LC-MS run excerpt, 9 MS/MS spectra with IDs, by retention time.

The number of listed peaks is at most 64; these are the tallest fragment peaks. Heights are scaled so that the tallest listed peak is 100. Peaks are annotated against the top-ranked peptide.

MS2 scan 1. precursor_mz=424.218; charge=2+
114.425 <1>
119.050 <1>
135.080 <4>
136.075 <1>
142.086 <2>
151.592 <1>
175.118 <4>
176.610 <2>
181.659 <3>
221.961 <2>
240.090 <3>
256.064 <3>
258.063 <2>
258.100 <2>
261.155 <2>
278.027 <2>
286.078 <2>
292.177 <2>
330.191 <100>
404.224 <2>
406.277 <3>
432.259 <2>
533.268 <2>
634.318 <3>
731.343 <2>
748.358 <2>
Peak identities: y1 = 175.118, y4 = 404.224, y5 = 533.268, y6 = 634.318, y7 = 748.358, y7-NH3 = 731.343
Call: VNTESAAR 0.90
Modified residues: none; Intensity explained: 10%; From protein: Peptidoglycan endopeptidase RipA (ripA, O53168)

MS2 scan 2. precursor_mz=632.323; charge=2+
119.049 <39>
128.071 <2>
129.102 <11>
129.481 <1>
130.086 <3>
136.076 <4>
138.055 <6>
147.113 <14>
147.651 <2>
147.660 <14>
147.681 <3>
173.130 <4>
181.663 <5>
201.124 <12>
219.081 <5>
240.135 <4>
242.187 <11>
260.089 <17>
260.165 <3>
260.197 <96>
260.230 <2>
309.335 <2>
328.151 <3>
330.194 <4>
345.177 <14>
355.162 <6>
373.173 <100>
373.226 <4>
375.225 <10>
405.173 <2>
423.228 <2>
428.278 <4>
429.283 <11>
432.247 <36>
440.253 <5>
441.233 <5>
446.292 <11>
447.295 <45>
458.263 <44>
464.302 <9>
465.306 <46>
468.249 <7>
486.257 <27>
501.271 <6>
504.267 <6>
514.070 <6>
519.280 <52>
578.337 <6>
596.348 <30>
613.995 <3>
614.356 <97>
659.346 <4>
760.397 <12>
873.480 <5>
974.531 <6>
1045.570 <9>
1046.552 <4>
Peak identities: y3 = 373.226, y6 = 659.346, y7 = 760.397, y8 = 873.480, y9 = 974.531, y10 = 1045.570, b2 = 219.081, b5-CH4SO = 440.253
Call: AM[Oxidation]ATLTSAQTPR 0.90
Modified residues: oxidation on M2; Intensity explained: 6%; From protein: Conserved protein (Rv0825c, O53836)

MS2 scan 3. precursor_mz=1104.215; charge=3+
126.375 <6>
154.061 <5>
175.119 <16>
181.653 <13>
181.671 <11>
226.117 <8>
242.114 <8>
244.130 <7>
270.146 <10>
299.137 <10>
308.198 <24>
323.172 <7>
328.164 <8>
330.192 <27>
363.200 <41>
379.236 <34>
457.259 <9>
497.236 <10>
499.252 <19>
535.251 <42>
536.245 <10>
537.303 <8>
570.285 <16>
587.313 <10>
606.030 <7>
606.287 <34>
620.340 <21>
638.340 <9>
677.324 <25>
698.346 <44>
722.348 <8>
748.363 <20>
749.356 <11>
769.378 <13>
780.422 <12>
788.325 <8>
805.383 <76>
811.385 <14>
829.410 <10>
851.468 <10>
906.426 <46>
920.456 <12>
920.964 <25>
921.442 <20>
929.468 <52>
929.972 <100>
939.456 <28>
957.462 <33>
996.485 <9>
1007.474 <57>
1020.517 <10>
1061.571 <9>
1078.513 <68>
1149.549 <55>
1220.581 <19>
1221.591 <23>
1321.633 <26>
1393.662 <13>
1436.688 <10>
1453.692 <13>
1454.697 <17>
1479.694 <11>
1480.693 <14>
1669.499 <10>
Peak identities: y1 = 175.119, y3 = 363.200, y5 = 535.251, y6 = 606.287, y7 = 677.324, y8 = 748.363, y9 = 805.383, y10 = 906.426, y11 = 1007.474, y12 = 1078.513, y13 = 1149.549, y14 = 1220.581, y15 = 1321.633, y17 = 1479.694, y21²⁺ = 929.468, b9 = 829.410, b10 = 957.462, b15 = 1453.692, y21-H2O²⁺ = 920.456, y21-NH3²⁺ = 920.964, b3-H2O = 242.114, b9-H2O = 811.385, b10-H2O = 939.456, QP internal = 226.117, ATA internal = 244.130, TAP internal = 270.146, PSN internal = 299.137, PPL internal = 308.198, QAQ internal = 328.164, PPLA internal = 379.236, PSNPT internal = 497.236, PATTQ internal = 499.252, PPLASA internal = 537.303, PATTQA internal = 570.285, y21²⁺ isotope = 929.972, y14 isotope = 1221.591, b15 isotope = 1454.697, y17 isotope = 1480.693
Call: STAPATTQAQPSNPTPPLASATAAATTGAAAGDTSR 0.90
Modified residues: none; Intensity explained: 76%; From protein: Uncharacterized protein Rv2082 (Rv2082, Q10690)

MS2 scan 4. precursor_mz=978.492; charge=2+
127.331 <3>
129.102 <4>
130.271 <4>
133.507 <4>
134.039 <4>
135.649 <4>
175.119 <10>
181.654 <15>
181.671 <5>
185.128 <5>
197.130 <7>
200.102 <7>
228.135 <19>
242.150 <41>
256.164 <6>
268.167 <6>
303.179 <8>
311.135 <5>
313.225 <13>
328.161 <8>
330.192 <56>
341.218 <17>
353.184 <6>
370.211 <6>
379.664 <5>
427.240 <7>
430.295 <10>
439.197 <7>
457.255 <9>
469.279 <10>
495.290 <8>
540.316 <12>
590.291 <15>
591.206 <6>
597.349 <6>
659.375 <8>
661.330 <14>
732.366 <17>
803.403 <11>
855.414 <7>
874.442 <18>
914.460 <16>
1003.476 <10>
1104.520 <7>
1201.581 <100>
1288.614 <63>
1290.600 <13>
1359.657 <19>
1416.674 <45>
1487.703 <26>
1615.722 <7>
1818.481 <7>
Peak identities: y1 = 175.119, y3 = 303.179, y6 = 590.291, y7 = 661.330, y8 = 732.366, y9 = 803.403, y10 = 874.442, y11 = 1003.476, y12 = 1104.520, y13 = 1201.581, y14 = 1288.614, y15 = 1359.657, y16 = 1416.674, y17 = 1487.703, y20²⁺ = 914.460, b3 = 242.150, b4 = 341.218, b5 = 469.279, b6 = 540.316, a4 = 313.225, QA internal = 200.102, VQ internal = 228.135, QAGA internal = 328.161
Call: AGLVQAGASPTEAAAAGTEAGR 0.99
Modified residues: none; Intensity explained: 68%; From protein: Conserved protein (CPSA-related protein) (Rv3267, P96872)

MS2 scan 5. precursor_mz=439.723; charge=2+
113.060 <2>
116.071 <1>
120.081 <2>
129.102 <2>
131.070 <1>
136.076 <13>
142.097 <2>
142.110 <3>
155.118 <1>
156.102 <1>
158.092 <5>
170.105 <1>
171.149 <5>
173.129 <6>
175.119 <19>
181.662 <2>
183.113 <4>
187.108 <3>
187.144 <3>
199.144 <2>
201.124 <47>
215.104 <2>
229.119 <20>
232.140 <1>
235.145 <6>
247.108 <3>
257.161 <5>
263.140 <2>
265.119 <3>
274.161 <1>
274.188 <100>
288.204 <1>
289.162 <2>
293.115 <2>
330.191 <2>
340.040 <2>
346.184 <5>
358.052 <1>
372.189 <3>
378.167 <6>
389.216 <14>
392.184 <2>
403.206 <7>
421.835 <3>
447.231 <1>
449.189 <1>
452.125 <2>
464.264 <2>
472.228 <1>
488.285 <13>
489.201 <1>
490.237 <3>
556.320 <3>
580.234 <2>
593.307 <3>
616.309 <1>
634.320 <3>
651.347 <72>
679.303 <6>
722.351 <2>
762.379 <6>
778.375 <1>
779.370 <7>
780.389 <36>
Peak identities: y1 = 175.119, y4 = 464.264, y5 = 593.307, y6 = 722.351, y7 = 779.370, y1-NH3 = 158.092, a2 = 129.102, immonium F = 120.081
Call: VGEEAAFR 0.90
Modified residues: none; Intensity explained: 9%; From protein: Probable cob(I)alamin adenosyltransferase CobO (Corrinoid adenosyltransferase) (Corrinoid adotransferase activity) (cobO, I6Y1V6)
Looks chimeric with: VEYVDVR, 2+, precursor 440.23. Ions: b2 = 229.119, y2 = 274.188, y3 = 389.216, b3 = 392.184, y4 = 488.285, y5 = 651.347, y6 = 780.389

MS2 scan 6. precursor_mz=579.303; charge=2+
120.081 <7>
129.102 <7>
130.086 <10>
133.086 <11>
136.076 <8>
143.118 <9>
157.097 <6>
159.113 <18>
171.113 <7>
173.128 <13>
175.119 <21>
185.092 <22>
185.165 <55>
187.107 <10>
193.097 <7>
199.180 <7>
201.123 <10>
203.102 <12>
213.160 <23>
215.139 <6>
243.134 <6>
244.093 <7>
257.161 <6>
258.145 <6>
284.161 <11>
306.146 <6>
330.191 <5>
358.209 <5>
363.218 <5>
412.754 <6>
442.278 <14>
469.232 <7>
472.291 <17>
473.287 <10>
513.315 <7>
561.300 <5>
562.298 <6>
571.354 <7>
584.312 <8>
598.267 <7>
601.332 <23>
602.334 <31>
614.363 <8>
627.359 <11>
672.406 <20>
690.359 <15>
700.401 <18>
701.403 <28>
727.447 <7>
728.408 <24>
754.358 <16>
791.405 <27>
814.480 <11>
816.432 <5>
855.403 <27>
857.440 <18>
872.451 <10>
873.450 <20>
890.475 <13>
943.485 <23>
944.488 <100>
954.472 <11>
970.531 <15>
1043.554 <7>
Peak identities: y1 = 175.119, y5 = 513.315, y5²⁺ = 257.161, y6 = 614.363, y7 = 727.447, y8 = 814.480, a2 = 185.092
Call: DPMSITPAAVR 0.90
Modified residues: none; Intensity explained: 9%; From protein: Phthiodiolone/phenolphthiodiolone dimycocerosates ketoreductase (Rv2951c, P9WIB7)
Looks chimeric with: IVAGDVPESLR, 2+, precursor 578.32. Ions: b2 = 213.160, y5 = 601.332, y6 = 700.401, y8 = 872.451, y9 = 943.485

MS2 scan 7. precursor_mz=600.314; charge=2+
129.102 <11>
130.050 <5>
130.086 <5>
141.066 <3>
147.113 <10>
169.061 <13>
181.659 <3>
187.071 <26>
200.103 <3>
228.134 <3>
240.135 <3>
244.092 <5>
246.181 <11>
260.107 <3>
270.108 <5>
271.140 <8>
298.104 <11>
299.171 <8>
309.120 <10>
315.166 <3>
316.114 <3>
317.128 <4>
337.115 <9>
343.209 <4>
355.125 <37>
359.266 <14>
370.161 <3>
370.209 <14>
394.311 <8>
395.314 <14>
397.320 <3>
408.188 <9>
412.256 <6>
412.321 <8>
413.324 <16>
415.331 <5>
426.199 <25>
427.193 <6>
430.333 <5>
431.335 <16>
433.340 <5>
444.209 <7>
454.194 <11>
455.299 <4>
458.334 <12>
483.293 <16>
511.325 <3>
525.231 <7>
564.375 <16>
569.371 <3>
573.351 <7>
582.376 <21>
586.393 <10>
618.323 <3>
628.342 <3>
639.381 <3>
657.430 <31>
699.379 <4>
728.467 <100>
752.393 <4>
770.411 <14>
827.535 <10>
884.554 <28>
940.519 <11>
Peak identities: y3 = 343.209, y6 = 628.342, y7 = 699.379, y8 = 770.411, y10 = 940.519, b2 = 260.107, b3 = 317.128
Call: MQGIAAAVDAPR 0.90
Modified residues: none; Intensity explained: 6%; From protein: Arginine deiminase (arcA, P9WQ05)
Looks chimeric with: EGEGVAAQVLVK, 2+, precursor 600.34. Ions: y1 = 147.113, b2 = 187.071, y2 = 246.181, b3 = 316.114, y3 = 359.266, y4 = 458.334, y5 = 586.393, y6 = 657.430, y7 = 728.467, y8 = 827.535, y9 = 884.554

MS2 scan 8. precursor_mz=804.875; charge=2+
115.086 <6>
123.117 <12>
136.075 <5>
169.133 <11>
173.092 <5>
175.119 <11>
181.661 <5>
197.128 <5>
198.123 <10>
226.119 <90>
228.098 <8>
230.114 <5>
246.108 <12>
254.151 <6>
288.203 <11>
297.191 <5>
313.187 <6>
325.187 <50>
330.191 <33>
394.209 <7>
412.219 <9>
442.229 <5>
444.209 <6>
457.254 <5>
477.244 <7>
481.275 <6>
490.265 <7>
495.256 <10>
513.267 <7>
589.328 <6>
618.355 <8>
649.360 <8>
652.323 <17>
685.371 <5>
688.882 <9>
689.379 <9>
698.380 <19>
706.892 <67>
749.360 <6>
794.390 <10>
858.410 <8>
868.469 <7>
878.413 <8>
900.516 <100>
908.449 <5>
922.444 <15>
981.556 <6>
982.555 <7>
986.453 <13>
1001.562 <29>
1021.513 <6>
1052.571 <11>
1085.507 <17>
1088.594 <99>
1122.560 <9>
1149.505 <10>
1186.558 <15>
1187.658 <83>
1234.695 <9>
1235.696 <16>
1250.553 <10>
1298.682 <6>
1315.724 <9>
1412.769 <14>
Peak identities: y1 = 175.119, y2 = 288.203, y8 = 1149.505, y9 = 1250.553, b3 = 246.108, y6-CH4SO = 794.390, y7-CH4SO = 922.444, y8-CH4SO = 1085.507, y9-CH4SO = 1186.558, b3-H2O = 228.098, b5-H2O = 442.229, immonium Y = 136.075
Call: SGTLTYQM[Oxidation]M[Oxidation]FELR 0.90
Modified residues: oxidation on M8 and oxidation on M9; Intensity explained: 12%; From protein: Succinate--CoA ligase [ADP-forming] subunit alpha (sucD, P9WGC7)

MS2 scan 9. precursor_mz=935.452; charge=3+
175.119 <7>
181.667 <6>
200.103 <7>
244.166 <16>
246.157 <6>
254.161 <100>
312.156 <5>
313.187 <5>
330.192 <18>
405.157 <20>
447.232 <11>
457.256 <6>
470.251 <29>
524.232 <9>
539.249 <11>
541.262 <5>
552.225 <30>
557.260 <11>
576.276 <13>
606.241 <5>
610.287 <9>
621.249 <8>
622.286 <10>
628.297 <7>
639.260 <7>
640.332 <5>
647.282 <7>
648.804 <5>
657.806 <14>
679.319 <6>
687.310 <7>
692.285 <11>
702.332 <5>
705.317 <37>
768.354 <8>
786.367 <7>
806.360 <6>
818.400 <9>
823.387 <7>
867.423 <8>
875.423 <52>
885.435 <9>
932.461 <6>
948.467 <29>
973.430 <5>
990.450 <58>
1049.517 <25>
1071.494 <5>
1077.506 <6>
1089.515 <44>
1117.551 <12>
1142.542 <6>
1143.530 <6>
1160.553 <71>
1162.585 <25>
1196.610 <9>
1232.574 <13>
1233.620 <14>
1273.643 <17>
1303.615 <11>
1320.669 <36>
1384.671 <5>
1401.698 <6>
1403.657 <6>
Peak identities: y1 = 175.119, y2 = 246.157, y4 = 447.232, y5 = 576.276, y6 = 705.317, y7 = 818.400, y8 = 875.423, y9 = 990.450, y10 = 1089.515, y11 = 1160.553, y12 = 1273.643, y13 = 1401.698, b6 = 557.260, b7 = 628.297, b9 = 786.367, b10 = 885.435, b16 = 1403.657, y6-H2O = 687.310, y9-NH3 = 973.430, y11-H2O = 1142.542, y11-NH3 = 1143.530, y13-NH3 = 1384.671, b6-H2O = 539.249, b7-H2O = 610.287, b9-H2O = 768.354, b10-H2O = 867.423, b12-H2O = 1071.494, AQ internal = 200.103, PDV internal = 312.156, AQI internal = 313.187, PDVASA internal = 541.262
Call: SGTPDVASAVGM[Oxidation]ATAAQIAVDGLEENSAR 0.99
Modified residues: oxidation on M12; Intensity explained: 47%; From protein: IscS-like cysteine desulfurase (iscS, P9WQ71)

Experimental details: The sample derives from Mycobacterium tuberculosis H37Rv. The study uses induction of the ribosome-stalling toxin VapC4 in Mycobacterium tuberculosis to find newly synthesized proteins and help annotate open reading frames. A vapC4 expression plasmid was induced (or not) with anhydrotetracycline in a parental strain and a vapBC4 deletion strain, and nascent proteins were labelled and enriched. Protease for the digest: trypsin. Which instrument? Orbitrap Eclipse.